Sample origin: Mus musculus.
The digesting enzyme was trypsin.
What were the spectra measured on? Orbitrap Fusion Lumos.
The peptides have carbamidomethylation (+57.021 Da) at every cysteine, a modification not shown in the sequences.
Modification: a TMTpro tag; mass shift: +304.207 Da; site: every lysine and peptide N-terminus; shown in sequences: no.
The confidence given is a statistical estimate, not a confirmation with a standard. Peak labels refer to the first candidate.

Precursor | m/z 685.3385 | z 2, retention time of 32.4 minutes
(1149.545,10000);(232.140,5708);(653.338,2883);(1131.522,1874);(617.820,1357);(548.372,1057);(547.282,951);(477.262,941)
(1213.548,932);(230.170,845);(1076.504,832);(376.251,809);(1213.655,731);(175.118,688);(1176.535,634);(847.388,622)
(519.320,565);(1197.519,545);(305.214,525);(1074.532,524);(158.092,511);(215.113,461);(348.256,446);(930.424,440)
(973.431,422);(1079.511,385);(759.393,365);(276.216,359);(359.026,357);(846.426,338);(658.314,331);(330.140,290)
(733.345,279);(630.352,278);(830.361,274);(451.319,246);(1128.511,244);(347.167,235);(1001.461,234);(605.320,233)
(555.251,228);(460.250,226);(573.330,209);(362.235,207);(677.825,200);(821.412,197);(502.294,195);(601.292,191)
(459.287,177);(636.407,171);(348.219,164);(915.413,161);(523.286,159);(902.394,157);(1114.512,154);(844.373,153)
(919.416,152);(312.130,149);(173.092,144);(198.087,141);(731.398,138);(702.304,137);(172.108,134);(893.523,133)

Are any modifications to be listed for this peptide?
Yes, specifically oxidation on M2.

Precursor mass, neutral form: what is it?
1368.662 Da, obtained as 2 × (m/z − 1.00728).

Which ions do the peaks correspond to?
y1 +R (175.118), y2 +G (232.140), y3 +D (347.167), y4 +L (460.250), y5 +S (547.282), y7 +GE (733.345), y8 +N (847.388), b1 +A (376.251), b2 +M[+15.9949] (523.286), y1-NH3 (158.092), y2-NH3 (215.113), y3-NH3 (330.140), y6-H2O (658.314), y8-NH3 (830.361), y9-CH4SO (930.424), b2-CH4SO (459.287), b3-CH4SO (573.330), b4-CH4SO (630.352), b5-CH4SO (759.393), b6-CH4SO (846.426), b8-CH4SO (1074.532), a1 (348.256), prec-CH4SO++ (653.338), tag ion (305.214)

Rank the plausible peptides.
AM[+15.9949]NGESLDGR
How sure: confident

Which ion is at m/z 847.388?
m/z: 847.388 | Ion: y8 | Description: the last 8 residues (NGESLDGR), charge 1+

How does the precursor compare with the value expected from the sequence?
Calculation gives m/z 685.3387, hence an error of -0.3 ppm.

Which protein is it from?
RNA-binding protein 3 (Rbm3, O89086), residues 66 to 75.

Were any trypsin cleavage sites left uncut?
No.